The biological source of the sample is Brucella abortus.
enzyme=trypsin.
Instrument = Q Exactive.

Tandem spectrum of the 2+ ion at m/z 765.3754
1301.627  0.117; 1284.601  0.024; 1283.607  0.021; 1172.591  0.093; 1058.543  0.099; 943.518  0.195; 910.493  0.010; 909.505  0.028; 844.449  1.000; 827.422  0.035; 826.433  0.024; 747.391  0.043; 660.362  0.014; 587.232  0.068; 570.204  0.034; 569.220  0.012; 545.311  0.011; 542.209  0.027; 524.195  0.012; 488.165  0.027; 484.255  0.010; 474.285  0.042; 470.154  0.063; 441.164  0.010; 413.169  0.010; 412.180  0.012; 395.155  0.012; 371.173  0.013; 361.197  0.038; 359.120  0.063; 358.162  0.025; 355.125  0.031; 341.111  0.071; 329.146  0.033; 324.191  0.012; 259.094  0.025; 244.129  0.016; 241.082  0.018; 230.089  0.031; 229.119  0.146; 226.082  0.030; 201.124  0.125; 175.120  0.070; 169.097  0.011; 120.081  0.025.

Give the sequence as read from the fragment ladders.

The precursor sits at m/z 765.3754 with charge 2+, so the neutral mass is 1528.736 Da.

In the y series, reading runs from the C-terminus and begins at water plus a proton (19.018):
y1 175.120: +156.102 = R
y2 361.197: +186.077 = W
y3 474.285: +113.088 = L/I
y4 660.362: +186.077 = W
y5 747.391: +87.029 = S
y6 844.449: +97.058 = P
y7 943.518: +99.069 = V
y8 1058.543: +115.025 = D
y9 1172.591: +114.048 = N
y10 1301.627: +129.036 = E
Subtract the last y ion from the whole peptide (MH+): 228.12 = a gap that fits D + L/I, or E + V (order open)

b series from the N-terminal end, starting value H+ (1.007):
b2 229.119: +228.112 = a gap that fits D + L/I, or E + V, or M + P (order open)
b3 358.162: +129.043 = E
b5 587.232: +229.070 = a gap that fits D + N (order open)

The steps fix [228.112]ENDVPSWLWR, where a mass stands for residues that they leave open. L stands for leucine or isoleucine, which have the same mass.

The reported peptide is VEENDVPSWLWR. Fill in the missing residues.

228.112 Da is VE, whose residues add up to 228.111.
The peptide's calculated mass is 1528.731 Da.

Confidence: firm
Fragment annotation: y1 at 175.120, y2 at 361.197, y3 at 474.285, y4 at 660.362, y5 at 747.391, y6 at 844.449, y7 at 943.518, y8 at 1058.543, y9 at 1172.591, y10 at 1301.627, b2 at 229.119, b3 at 358.162, b5 at 587.232, y6-H2O at 826.433, y6-NH3 at 827.422, y10-H2O at 1283.607, y10-NH3 at 1284.601, b5-H2O at 569.220, b5-NH3 at 570.204, a2 at 201.124, internal EE-H2O at 241.082, internal EE at 259.094, internal NDV at 329.146, internal END-H2O at 341.111, internal END at 359.120, internal PSW at 371.173, internal PSWL at 484.255, internal EEND at 488.165